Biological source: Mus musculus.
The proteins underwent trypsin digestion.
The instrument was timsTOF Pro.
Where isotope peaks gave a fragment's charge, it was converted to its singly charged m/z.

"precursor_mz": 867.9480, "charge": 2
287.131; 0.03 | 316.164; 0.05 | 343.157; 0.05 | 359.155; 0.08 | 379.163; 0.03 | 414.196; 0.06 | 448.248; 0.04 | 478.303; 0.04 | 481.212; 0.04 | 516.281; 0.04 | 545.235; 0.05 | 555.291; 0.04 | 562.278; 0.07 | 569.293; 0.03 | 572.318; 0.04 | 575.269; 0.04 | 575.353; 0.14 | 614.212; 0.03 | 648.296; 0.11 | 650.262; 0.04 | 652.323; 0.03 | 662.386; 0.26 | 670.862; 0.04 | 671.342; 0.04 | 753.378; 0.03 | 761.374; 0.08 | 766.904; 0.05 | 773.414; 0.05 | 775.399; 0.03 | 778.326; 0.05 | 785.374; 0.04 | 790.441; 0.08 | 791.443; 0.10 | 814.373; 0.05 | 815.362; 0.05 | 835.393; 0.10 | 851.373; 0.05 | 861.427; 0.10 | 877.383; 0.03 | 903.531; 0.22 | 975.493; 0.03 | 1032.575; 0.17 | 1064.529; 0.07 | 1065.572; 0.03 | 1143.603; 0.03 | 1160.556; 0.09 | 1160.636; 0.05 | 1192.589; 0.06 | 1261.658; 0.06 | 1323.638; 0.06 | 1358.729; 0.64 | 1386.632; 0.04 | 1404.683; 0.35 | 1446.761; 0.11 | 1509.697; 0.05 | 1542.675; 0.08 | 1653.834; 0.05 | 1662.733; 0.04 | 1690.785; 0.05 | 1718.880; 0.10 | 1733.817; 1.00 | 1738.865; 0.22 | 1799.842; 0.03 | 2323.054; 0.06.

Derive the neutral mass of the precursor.
Neutral mass: 1733.881 Da; formula: (m/z − 1.00728) × 2.

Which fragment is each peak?
b4-H2O 359.155; int. SPTQ 414.196; y4 478.303; int. PTQEL 569.293; b6 575.269; y5 575.353; y6 662.386; y12-H2O++ 670.862; y14++ 766.904; y7-NH3 773.414; y7 790.441; b8-H2O 814.373; y8 903.531; y9 1032.575; y10-NH3 1143.603; b11 1160.556; y10 1160.636; y11 1261.658; y12 1358.729; b13-H2O 1386.632; b13 1404.683

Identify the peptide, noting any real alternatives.
TTSSPTQELQSPFLAK (prob. 0.99)

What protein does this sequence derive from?
Zinc finger protein 185 (Znf185, Q62394), residues 63 to 78; the same sequence is also encoded elsewhere (other genes: 1).

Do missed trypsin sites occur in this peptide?
No, none.

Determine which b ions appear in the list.
b6, b11 and b13.

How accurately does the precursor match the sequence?
The theoretical m/z is 867.9491, which gives an error of -1.2 ppm.